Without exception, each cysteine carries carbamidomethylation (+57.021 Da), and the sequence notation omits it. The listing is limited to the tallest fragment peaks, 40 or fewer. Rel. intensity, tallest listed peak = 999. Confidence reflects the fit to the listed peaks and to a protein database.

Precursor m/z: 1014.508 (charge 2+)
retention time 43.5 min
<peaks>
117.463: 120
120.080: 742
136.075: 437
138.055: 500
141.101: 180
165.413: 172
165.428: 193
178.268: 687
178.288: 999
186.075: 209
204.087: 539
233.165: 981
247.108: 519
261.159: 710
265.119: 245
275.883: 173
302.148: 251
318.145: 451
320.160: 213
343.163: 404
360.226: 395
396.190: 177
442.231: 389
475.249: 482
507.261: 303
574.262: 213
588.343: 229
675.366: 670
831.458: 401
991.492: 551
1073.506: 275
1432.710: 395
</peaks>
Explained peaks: {"360.226": "y4", "475.249": "y5 +D", "588.343": "y6 +L", "675.366": "y7 +S", "831.458": "y9 +GV", "991.492": "y10 +C", "1432.710": "y15", "261.159": "b2 +FI", "507.261": "b4-H2O", "233.165": "a2", "247.108": "int(YT-H2O)", "265.119": "int(YT)", "343.163": "int(APSS)", "442.231": "int(PSSAV)", "120.080": "Imm-F", "136.075": "Imm-Y"}
Possible peptides:
- FIYTAPSSAVCGVSLDVGGK - 90%
Modifications: only the fixed ones | Cleavages seen: 8 of 19 | Protein match: Metalloproteinase inhibitor 2 (TIMP2, P16035) | Location: 88-107 | Protein's organism: Homo sapiens | Cleavage: one end was not made by the enzyme | Stretches of unproven order: F1-I2, Y3-A5, P6-V10, G12-V13, V17-K20

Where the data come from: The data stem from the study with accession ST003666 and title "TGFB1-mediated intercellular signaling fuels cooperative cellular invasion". Sampled organism(s): Homo sapiens. Experimental condition: material: conditioned medium; strain: follower subpopulation. Protease for the digest: trypsin. Acquisition details: instrument Thermo Orbitrap Fusion Lumos Tribrid, fragmentation HCD.